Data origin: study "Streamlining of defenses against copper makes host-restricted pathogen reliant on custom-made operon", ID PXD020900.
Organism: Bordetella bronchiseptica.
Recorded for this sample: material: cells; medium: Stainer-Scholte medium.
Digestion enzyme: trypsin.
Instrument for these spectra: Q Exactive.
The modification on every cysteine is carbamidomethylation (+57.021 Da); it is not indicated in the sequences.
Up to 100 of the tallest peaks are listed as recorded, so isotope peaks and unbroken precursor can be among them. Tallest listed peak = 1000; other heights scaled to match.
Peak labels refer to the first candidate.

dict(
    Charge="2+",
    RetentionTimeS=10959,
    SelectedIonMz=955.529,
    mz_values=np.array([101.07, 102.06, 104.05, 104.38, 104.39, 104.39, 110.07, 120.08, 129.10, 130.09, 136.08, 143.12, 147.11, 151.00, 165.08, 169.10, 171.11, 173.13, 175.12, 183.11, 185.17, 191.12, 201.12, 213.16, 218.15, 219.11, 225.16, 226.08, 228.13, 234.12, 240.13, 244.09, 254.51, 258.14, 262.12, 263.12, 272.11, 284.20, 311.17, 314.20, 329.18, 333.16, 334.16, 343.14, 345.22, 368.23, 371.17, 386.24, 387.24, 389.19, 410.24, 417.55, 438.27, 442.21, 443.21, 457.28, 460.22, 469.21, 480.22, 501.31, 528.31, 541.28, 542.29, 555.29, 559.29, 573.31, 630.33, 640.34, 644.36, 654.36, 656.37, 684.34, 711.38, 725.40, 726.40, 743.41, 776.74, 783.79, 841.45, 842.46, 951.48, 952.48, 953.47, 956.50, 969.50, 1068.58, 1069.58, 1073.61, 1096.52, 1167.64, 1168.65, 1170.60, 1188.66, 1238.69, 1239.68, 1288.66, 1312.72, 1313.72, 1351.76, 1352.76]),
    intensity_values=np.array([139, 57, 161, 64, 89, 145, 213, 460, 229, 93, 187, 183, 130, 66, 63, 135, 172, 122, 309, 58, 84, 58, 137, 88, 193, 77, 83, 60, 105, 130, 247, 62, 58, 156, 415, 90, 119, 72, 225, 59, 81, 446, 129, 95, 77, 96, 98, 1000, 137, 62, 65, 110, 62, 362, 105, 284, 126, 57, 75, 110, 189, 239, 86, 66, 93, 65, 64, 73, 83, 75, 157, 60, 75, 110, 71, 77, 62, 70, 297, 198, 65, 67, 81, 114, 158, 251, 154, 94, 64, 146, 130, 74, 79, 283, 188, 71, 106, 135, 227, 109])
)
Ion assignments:
147.11: y1
218.15: y2
386.24: y4
457.28: y5
528.31: y6
656.37: y8
841.45: y10
969.50: y11
1068.58: y12
1167.64: y13
1238.69: y14
1351.76: y15
171.11: b2
460.22: b5
559.29: b6
743.41: b8
129.10: y1-H2O
130.09: y1-NH3
201.12: y2-NH3
368.23: y4-H2O
952.48: y11-NH3
442.21: b5-H2O
541.28: b6-H2O
654.36: b7-H2O
725.40: b8-H2O
143.12: a2
169.10: internal AP
185.17: internal VI-CO
213.16: internal VI
228.13: internal VQ
240.13: internal AAP
258.14: internal GTV
284.20: internal VIA
311.17: internal AAAP
314.20: internal TVI
389.19: internal MGTV
101.07: imm(Q)
104.05: imm(M)
387.24: y4 isotope
443.21: b5-H2O isotope
542.29: b6-H2O isotope
726.40: b8-H2O isotope
842.46: y10 isotope
1069.58: y12 isotope
1168.65: y13 isotope
1352.76: y15 isotope
First choice: VAMGTVIAVVQGQGAAAPAAK, probability 0.99
Mods: none; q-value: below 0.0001; Taxon: Bordetella bronchiseptica